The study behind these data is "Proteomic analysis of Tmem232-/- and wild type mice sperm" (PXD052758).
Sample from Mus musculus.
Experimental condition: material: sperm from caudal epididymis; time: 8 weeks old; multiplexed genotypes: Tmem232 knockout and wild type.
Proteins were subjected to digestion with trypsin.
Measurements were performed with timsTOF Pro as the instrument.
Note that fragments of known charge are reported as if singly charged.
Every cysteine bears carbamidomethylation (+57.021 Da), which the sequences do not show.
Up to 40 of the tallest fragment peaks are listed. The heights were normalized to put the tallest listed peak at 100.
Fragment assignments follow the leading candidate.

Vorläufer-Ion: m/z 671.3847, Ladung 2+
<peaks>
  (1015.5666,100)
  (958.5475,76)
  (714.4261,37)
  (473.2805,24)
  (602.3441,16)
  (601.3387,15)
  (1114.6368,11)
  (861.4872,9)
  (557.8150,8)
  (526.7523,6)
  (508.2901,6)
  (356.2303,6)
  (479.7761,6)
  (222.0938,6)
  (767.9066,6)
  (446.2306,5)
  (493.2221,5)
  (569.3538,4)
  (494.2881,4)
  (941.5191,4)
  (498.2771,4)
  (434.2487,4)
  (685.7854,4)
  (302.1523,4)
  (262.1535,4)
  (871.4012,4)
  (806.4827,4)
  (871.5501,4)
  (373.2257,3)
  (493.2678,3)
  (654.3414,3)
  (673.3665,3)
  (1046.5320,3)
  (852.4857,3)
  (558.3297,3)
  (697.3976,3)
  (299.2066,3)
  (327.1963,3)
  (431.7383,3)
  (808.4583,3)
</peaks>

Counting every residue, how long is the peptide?
Residues: 13.

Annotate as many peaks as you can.
1015.5666	y9
958.5475	y8
714.4261	y6
473.2805	y4
601.3387	y5
1114.6368	y10
861.4872	y7
557.8150	y10(2+)
508.2901	y9(2+)
479.7761	y8(2+)
941.5191	y8-NH3
697.3976	y6-NH3
299.2066	a4
327.1963	b4

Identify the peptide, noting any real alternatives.
AGVVGPFLQGLQR (prob. 0.99)

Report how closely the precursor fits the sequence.
That is an error of -1.2 ppm, since the calculated m/z is 671.3855.

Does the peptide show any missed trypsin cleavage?
Missed sites: 0.

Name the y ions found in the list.
y4, y5, y6, y7, y8, y9 and y10.

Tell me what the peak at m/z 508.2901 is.
The peak at m/z 508.2901 comes from y9(2+), that is, the last 9 residues (GPFLQGLQR), charge 2+.